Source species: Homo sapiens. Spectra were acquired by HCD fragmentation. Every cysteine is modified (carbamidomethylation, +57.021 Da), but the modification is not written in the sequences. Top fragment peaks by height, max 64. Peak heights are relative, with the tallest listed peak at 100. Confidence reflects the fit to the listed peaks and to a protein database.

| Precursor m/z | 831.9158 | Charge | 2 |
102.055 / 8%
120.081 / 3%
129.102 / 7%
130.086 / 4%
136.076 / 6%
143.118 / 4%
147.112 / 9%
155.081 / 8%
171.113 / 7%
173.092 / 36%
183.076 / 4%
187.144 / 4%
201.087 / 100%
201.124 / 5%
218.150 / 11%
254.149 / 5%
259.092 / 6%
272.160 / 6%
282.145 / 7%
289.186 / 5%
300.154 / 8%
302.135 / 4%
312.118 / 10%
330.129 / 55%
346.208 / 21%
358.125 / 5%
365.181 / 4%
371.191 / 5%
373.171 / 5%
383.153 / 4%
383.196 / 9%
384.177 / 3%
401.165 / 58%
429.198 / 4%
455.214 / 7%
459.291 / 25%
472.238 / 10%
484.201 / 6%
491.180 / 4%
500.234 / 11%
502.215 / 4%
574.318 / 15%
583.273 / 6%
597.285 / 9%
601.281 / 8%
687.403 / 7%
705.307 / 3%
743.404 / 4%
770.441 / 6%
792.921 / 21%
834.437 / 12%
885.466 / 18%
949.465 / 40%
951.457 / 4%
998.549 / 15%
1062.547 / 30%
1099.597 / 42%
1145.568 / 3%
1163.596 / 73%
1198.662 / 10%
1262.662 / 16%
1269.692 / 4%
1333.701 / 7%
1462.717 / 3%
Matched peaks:
ion	m/z
y1	147.112
y2	218.150
y3	289.186
y4	346.208
y5	459.291
y6	574.318
y7	687.403
y8	834.437
y9	949.465
y10	1062.547
y11	1163.596
y12	1262.662
y13	1333.701
b2	201.087
b3	330.129
b4	401.165
b5	500.234
b6	601.281
y1-H2O	129.102
y1-NH3	130.086
y2-NH3	201.124
y3-NH3	272.160
y8-CH4SO	770.441
y9-CH4SO	885.466
y10-CH4SO	998.549
y11-CH4SO	1099.597
y12-CH4SO	1198.662
b2-H2O	183.076
b3-H2O	312.118
b4-H2O	383.153
b6-H2O	583.273
a2	173.092
a3	302.135
a4	373.171
a5	472.238
internal AV-CO	143.118
internal AV	171.113
internal EE	259.092
internal EAV-H2O	282.145
internal EAV	300.154
internal EEAV	429.198
internal DM[Oxidation]LD	491.180
immonium E	102.055
Rank 1: AEEAVTLDM[Oxidation]LDLGAAK - near certain
Modified residues: oxidation on M9
Formula: C70H119N17O27S
Theoretical neutral mass: 1661.8182 Da
Error: -0.7 ppm
Intensity explained: 86%
Cleavages seen: 14 of 15
Protein match: ATP synthase F(1) complex subunit delta, mitochondrial (ATP5F1D, P30049)
Residues: 116-131
Taxon: Homo sapiens
Neutral mass: 1661.817 Da
Residues whose order the peaks leave open: A1-E2